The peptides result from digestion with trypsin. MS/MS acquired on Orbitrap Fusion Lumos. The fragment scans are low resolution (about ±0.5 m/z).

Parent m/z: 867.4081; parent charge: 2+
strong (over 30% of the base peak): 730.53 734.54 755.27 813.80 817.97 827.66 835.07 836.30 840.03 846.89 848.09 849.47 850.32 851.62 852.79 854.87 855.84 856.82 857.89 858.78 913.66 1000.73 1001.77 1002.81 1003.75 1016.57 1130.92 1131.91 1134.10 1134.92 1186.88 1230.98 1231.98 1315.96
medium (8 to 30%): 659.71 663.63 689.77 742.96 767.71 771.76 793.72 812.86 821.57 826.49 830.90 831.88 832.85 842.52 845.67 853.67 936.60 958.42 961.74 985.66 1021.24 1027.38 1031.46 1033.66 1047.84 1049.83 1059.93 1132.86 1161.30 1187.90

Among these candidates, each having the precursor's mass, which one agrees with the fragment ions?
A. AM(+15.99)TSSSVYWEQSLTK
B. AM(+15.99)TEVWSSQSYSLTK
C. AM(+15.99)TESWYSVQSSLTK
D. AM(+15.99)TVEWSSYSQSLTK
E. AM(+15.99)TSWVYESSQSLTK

Best fit: D
Matched b and y ions by option: 1 for A, 7 for B, 3 for C, 9 for D and 3 for E.

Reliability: 99%
Fragment assignments:
y6 663.63
b6 734.54
b7 821.57
y7 826.49
y8 913.66
y9 1000.73
y9 13C 1001.77
y10 1186.88
y10 13C 1187.90
y11 1315.96